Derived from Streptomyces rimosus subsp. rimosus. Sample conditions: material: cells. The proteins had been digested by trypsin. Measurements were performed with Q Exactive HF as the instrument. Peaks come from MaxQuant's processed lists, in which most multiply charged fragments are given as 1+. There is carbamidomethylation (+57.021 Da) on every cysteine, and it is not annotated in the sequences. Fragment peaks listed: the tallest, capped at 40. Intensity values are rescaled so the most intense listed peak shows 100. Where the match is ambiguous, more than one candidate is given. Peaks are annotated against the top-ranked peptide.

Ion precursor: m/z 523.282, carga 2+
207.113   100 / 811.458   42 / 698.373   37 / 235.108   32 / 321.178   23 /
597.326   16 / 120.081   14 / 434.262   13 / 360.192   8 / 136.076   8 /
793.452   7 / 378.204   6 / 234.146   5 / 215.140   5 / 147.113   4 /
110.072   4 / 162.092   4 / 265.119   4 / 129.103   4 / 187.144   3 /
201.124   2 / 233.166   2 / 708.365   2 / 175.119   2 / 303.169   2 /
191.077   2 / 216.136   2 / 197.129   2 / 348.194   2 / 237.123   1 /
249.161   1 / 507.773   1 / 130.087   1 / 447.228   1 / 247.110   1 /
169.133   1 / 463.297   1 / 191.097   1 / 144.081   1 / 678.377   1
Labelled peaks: 147.11 is y1, 234.15 is y2, 321.18 is y3, 434.26 is y4, 597.33 is y5, 698.37 is y6, 811.46 is y7, 235.11 is b2, 348.19 is b3, 129.10 is y1-18, 130.09 is y1-17, 216.14 is y2-18, 303.17 is y3-18, 793.45 is y7-18, 207.11 is a2, 187.14 is internal LT-28, 197.13 is internal LT-18, 201.12 is internal IS, 215.14 is internal LT, 237.12 is internal TY-28, 247.11 is internal TY-18, 265.12 is internal TY, 360.19 is internal LTY-18, 378.20 is internal LTY, 120.08 is immonium F, 136.08 is immonium Y
Proposed sequence: SFLTYISSK
Assignment confidence: high
PTMs: none
Molecular formula: C49H76N10O15
Calculated monoisotopic mass: 1044.5492 Da
Share of listed intensity explained: 93%
Bond coverage: 7 of 8
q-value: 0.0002
Protein: Phosphate-binding protein (pstS1, A0ABY3Z5U7)
Measured neutral mass: 1044.549 Da
Residues the ladder does not order: S1-F2